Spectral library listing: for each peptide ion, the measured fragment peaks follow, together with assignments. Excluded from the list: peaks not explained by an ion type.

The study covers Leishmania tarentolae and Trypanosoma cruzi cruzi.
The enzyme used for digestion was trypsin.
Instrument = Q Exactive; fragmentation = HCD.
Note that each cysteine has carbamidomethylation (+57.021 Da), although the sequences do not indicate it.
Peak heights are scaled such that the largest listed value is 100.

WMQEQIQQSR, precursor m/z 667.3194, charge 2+
[101.07,30] = Imm-Q; [104.05,9] = Imm-M
[159.09,86] = Imm-W; [175.12,17] = y1
[230.11,3] = int QE-CO; [240.10,5] = int QE-H2O
[257.12,3] = int QQ; [258.11,13] = int QE
[260.11,10] = int MQ; [262.15,23] = y2
[290.13,62] = a2; [318.13,27] = b2
[368.16,3] = int QEQ-H2O; [373.18,4] = y3-NH3
[386.17,5] = int QEQ; [389.15,3] = int MQE
[390.21,26] = y3; [429.16,9] = b3-NH3
[446.18,11] = b3; [499.75,11] = y8-H2O²⁺
[501.24,8] = y4-NH3; [518.27,58] = y4
[558.20,10] = b4-NH3; [575.23,5] = b4
[631.35,39] = y5; [658.80,5] = precursor-NH3²⁺
[742.39,8] = y6-NH3; [759.41,53] = y6
[870.44,7] = y7-H2O; [871.43,4] = y7-NH3
[888.45,68] = y7; [998.50,8] = y8-H2O
[999.49,23] = y8-NH3; [1016.51,100] = y8
[1130.53,5] = y9-NH3; [1147.55,39] = y9
How sure: very strong, 99%

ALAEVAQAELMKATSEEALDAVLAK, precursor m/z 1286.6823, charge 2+
[185.13,36] = b2; [201.09,24] = int AE
[218.15,52] = y2; [256.17,25] = b3
[284.20,13] = int AVL; [300.15,29] = int AEV
[314.17,15] = int LAE; [331.23,100] = y3
[357.21,12] = a4; [371.19,34] = int AEVA
[385.21,64] = b4; [430.30,44] = y4
[442.23,12] = int QAEL; [456.28,26] = a5
[466.27,13] = b5-H2O; [484.28,67] = b5
[501.34,75] = y5; [555.31,46] = b6
[616.37,25] = y6; [683.37,42] = b7
[729.45,21] = y7; [754.41,51] = b8
[800.49,29] = y8; [883.45,53] = b9
[886.94,13] = b17²⁺; [929.54,16] = y9
[996.54,49] = b10; [1036.53,14] = b20²⁺
[1127.58,18] = b11; [1145.60,23] = y11
[1228.64,13] = y12-H2O; [1246.65,54] = y12
[1277.66,13] = precursor-H2O²⁺; [1278.19,15] = precursor-NH3²⁺
[1317.69,91] = y13; [1326.71,34] = b13
[1427.76,28] = b14; [1445.78,63] = y14
[1514.77,13] = b15; [1576.82,50] = y15
[1689.92,40] = y16; [1772.86,13] = b17
[1818.94,35] = y17; [1843.91,12] = b18
[1890.02,41] = y18; [2018.03,15] = y19
[2072.03,33] = b20; [2089.07,27] = y20
[2143.05,15] = b21
How sure: very strong, 99%

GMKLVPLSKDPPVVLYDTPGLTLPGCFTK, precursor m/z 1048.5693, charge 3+
[248.16,5] = y2; [268.17,6] = int PGL
[294.18,8] = int PPV; [315.11,4] = int PGC
[317.16,8] = b3; [341.25,6] = int KLV
[369.21,4] = int TPGL; [393.25,7] = int PPVV
[395.23,5] = y3; [412.24,20] = b4-H2O
[430.25,47] = b4; [482.30,6] = int PGLTL
[501.32,11] = a5; [511.31,4] = b5-H2O
[529.32,70] = b5; [541.30,12] = int PLSKD
[669.40,5] = int PPVVLY; [709.33,100] = y6
[822.42,14] = y7; [923.47,18] = y8
[1036.56,6] = y9; [1069.61,9] = b10
[1093.58,9] = y10; [1190.63,59] = y11
[1291.67,14] = y12; [1292.67,17] = y12+i
[1362.76,4] = b13; [1406.70,12] = y13
[1407.70,13] = y13+i; [1461.85,4] = b14
[1569.76,15] = y14; [1574.93,8] = b15
[1682.85,5] = y15; [1781.92,5] = y16
[2075.06,7] = y19
How sure: very strong, 99%